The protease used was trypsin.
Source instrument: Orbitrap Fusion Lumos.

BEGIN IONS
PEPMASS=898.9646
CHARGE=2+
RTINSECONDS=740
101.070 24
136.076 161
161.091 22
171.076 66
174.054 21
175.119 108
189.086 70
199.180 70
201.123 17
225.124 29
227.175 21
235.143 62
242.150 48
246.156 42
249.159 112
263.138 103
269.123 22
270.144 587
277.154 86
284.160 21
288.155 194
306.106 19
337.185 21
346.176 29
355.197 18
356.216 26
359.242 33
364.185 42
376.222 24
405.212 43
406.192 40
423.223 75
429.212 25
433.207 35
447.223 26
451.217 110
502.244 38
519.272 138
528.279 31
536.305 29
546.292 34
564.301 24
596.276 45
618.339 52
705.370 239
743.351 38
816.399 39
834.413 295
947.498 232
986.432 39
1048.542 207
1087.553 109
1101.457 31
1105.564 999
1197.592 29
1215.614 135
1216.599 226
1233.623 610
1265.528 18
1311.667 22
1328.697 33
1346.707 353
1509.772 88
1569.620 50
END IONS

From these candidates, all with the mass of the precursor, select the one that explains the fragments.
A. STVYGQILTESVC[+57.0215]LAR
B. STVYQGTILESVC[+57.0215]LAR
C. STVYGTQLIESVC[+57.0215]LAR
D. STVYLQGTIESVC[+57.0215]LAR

Best fit: D

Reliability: confident
What each peak is: 101.07 = imm(Q); 136.08 = imm(Y); 161.09 = a2; 171.08 = b2-H2O; 175.12 = y1; 189.09 = b2; 201.12 = int. TV; 235.14 = int. VY-CO; 242.15 = int. LQ; 246.16 = y2; 249.16 = int. YL-CO; 263.14 = int. VY; 270.14 = b3-H2O; 277.15 = int. YL; 288.16 = b3; 346.18 = int. TVY-H2O; 359.24 = y3; 364.19 = int. TVY; 376.22 = int. VYL; 405.21 = int. YLQ; 423.22 = a4; 433.21 = b4-H2O; 451.22 = b4; 502.24 = y4-NH3; 519.27 = y4; 536.31 = a5; 546.29 = b5-H2O; 564.30 = b5; 618.34 = y5; 705.37 = y6; 816.40 = y7-H2O; 834.41 = y7; 947.50 = y8; 1048.54 = y9; 1087.55 = y10-H2O; 1105.56 = y10; 1215.61 = y11-H2O; 1216.60 = y11-NH3; 1233.62 = y11; 1328.70 = y12-H2O; 1346.71 = y12; 1509.77 = y13